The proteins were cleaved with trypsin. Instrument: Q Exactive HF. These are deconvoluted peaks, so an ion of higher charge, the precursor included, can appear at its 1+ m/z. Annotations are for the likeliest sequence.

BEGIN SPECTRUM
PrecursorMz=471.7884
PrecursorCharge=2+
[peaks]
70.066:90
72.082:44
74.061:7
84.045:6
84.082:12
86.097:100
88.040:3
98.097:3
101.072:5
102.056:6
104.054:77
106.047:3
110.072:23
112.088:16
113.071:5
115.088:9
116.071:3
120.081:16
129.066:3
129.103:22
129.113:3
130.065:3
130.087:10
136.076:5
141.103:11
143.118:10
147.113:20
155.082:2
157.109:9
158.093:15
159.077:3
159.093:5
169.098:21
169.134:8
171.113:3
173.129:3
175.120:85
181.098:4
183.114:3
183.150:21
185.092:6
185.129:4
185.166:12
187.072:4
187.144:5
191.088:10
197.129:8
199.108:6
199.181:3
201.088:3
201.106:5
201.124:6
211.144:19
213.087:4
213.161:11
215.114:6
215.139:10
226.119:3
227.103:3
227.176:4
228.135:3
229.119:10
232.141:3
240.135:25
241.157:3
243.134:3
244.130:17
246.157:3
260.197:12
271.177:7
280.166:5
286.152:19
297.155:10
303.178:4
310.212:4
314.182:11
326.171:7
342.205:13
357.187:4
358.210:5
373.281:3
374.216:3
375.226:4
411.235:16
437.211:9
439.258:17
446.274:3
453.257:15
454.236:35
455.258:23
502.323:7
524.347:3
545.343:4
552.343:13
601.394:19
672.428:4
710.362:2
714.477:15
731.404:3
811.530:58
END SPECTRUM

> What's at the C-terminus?
Lysine, symbol K.

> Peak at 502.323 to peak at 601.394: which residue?
Observed difference: 99.071. Matching residue: valine (V). Residue mass: 99.068.

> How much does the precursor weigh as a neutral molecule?
From (m/z − 1.00728) × 2 we get 941.562 Da.

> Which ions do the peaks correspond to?
ion	m/z
y1	147.113
y2	260.197
y3	373.281
y4	502.323
y5	601.394
y6	714.477
y7	811.530
y1-H2O	129.103
y1-NH3	130.087
a2	201.106
int PLV	310.212
int LVE	342.205
int PLVE	439.258
int PLVEI	552.343
Imm-P	70.066
Imm-V	72.082
Imm-E-H2O	84.045
Imm-K-NH3	84.082
Imm-L/I	86.097
Imm-E	102.056
Imm-M	104.054

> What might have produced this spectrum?
MPLVEIIK (confidence 0.99)

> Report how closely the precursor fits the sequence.
Calculated m/z: 471.7883; error: +0.3 ppm.

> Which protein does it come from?
Fatty acid oxidation complex subunit alpha (fadJ1, A0ABY3YWH7), residues 465 to 472.

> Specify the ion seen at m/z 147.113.
The signal at m/z 147.113 is annotated y1: the last residue (K), charge 1+.

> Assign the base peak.
The ion Imm-L/I gives the peak at m/z 86.097; it corresponds to the immonium ion of leucine or isoleucine.